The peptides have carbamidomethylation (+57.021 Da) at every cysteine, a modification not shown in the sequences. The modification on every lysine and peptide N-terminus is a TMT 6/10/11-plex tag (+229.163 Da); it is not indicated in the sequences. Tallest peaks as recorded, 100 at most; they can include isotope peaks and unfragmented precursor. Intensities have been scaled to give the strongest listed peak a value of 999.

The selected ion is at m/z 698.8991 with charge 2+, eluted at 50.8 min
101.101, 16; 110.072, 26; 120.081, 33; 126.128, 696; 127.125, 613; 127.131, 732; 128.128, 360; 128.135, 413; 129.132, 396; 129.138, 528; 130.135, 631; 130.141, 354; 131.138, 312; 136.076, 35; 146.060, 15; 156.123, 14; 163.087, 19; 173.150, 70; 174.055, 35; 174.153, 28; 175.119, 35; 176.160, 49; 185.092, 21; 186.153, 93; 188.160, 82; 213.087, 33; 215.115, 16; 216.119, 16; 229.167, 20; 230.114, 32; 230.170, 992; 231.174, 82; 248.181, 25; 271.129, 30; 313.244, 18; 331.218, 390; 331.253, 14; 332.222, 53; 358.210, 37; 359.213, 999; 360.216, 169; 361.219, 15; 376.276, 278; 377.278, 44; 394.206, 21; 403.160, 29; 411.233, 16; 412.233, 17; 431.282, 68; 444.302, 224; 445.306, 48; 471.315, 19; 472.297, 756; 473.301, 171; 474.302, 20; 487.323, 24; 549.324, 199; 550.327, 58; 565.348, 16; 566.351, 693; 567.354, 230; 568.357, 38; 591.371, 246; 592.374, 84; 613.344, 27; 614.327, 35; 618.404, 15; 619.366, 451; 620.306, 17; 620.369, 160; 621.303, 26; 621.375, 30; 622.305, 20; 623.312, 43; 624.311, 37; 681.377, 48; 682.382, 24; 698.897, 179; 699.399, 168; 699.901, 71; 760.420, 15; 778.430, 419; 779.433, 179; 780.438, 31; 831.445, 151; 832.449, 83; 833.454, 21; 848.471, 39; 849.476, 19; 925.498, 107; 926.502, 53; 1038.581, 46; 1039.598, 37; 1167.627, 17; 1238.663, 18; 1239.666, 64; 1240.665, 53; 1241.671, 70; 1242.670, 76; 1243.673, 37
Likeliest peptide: ELFPDW(+3.99)K (prob. 90%)
Modified residues: oxidation to kynurenine on W6; Chemical formula: C61[13C]8H103N11[15N]2O17; Calculated mass: 1395.7804 Da; Mass error: +2.3 ppm; Intensity explained: 90%; Backbone bonds with an ion: 6 of 6; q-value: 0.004; Organism: Mus musculus; Order not fixed by the main ion series: none
Identified fragments: 359.21 = b1, 230.17 = tag ion, 472.30 = b2, 127.13 = reporter, 126.13 = reporter, 566.35 = y2, 130.14 = reporter, 127.13 = reporter, 129.14 = reporter, 619.37 = b3, 778.43 = y4, 128.14 = reporter, 129.13 = reporter, 331.22 = a1, 128.13 = reporter, 130.14 = reporter, 131.14 = reporter, 376.28 = y1, 591.37 = a3, 567.35 = y2 M+1, 444.30 = a2, 549.32 = y2-NH3, 698.90 = prec^2, 779.43 = y4 M+1, 473.30 = b2 M+1, 360.22 = b1 M+1, 699.40 = prec^2 M+1, 620.37 = b3 M+1, 831.45 = b5, 925.50 = y5, 592.37 = a3 M+1, 832.45 = b5 M+1, 231.17 = tag ion M+1, 699.90 = prec^2 M+2, 550.33 = y2-NH3 M+1, 926.50 = y5 M+1, 332.22 = a1 M+1, 445.31 = a2 M+1, 681.38 = y3, 1038.58 = y6, 377.28 = y1 M+1, 568.36 = y2 M+2, 358.21 = internal LFP, 213.09 = internal PD, 120.08 = imm. F, 780.44 = y4 M+2, 621.38 = b3 M+2, 403.16 = internal PDW(+3.99), 682.38 = y3 M+1, 833.45 = b5 M+2, 185.09 = internal PD-CO, 474.30 = b2 M+2, 760.42 = y4-H2O, 361.22 = b1 M+2

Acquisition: The sample was taken from Mus musculus. Cleaved with trypsin. The mass spectrometer used was Q Exactive, with HCD as the fragmentation method.